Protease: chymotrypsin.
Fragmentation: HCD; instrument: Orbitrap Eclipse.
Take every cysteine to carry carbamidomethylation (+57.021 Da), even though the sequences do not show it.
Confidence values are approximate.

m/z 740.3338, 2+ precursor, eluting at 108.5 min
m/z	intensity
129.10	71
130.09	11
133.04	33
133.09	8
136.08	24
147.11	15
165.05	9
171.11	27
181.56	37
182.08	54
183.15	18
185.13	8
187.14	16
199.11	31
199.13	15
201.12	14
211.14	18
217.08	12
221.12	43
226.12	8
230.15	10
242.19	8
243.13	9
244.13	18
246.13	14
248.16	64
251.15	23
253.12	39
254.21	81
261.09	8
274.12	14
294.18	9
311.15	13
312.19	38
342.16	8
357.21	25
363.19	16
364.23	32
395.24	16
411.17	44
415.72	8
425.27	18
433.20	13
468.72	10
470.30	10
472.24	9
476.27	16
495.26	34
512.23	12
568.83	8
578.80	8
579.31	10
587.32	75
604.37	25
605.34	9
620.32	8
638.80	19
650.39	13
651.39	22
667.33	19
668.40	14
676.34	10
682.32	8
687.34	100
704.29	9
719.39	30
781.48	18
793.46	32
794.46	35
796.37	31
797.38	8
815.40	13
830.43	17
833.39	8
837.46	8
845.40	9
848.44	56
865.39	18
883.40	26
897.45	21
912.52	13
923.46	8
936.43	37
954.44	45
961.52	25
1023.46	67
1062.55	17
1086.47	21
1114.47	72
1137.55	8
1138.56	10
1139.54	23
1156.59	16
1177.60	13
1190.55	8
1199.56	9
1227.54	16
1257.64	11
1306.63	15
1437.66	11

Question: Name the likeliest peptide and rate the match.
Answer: IHLMGDESACIAY, probability 99%

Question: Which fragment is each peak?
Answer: 182.08 [y1] | 253.12 [y2] | 251.15 [b2] | 364.23 [b3] | 667.33 [b6] | 796.37 [b7] | 883.40 [b8] | 954.44 [b9] | 1114.47 [b10] | 1227.54 [b11] | 865.39 [b8-H2O] | 433.20 [b8-H2O^2] | 936.43 [b9-H2O] | 468.72 [b9-H2O^2] | 1086.47 [a10] | 1199.56 [a11] | 133.04 [immonium C(cam)] | 136.08 [immonium Y]

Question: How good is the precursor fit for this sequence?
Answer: The theoretical value, m/z 740.3340, yields a relative error of -0.2 ppm.

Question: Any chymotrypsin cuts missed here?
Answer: Total missed: 1 (after L3).

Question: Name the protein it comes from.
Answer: Calcium/calmodulin-dependent protein kinase type II subunit alpha (CAMK2A, Q9UQM7), residues 419 to 431.

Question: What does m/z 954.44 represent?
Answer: The ion b9 accounts for m/z 954.44: the first 9 residues (IHLMGDESA), charge 1+.